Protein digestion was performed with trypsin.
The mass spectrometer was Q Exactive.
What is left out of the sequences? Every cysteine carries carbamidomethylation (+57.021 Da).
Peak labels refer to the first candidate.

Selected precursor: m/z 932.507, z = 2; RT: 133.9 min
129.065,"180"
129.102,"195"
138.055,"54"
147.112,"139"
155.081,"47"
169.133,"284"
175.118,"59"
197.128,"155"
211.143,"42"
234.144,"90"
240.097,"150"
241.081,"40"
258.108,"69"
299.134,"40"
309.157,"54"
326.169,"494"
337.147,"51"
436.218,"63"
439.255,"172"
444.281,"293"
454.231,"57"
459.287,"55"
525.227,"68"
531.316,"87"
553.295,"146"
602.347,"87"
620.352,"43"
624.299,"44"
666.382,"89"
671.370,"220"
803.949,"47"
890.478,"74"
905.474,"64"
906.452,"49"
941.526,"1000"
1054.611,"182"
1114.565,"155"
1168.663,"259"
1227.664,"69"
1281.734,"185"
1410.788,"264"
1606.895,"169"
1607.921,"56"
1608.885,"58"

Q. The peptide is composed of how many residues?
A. Its length is 17 residues.

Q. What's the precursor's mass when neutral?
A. 1862.999 Da, which is the difference m/z − 1.00728 multiplied by 2.

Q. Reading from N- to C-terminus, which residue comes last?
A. Lysine (K).

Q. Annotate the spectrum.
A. 147.11 is y1 +K; 234.14 is y2 +S; 444.28 is y4 +PI; 531.32 is y5 +S; 602.35 is y6 +A; 941.53 is y9 +PLE; 1054.61 is y10 +L; 1168.66 is y11 +N; 1281.73 is y12 +L; 1410.79 is y13 +E; 1606.90 is y15 +PV; 803.95 is y15^2+; 258.11 is b2 +EQ; 454.23 is b4 +PV; 129.10 is y1-18; 240.10 is b2-18; 241.08 is b2-17; 337.15 is b3-18; 436.22 is b4-18; 905.47 is b8-18; 906.45 is b8-17; 169.13 is int(PV-28); 197.13 is int(PV); 211.14 is int(LP); 326.17 is int(PVE); 439.26 is int(PVEL); 553.30 is int(PVELN); 666.38 is int(PVELNL)

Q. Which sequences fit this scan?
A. EQPVELNLPLEASPISK (0.99)

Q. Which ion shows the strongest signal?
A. The signal at m/z 941.526 corresponds to y9, namely the last 9 residues (PLEASPISK), charge 1+.

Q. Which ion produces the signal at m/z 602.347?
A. The signal at m/z 602.347 is annotated y6: the last 6 residues (ASPISK), charge 1+.

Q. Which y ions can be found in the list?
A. y1, y2, y4, y5, y6, y9, y10, y11, y12, y13 and y15.

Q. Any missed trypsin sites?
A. It has none.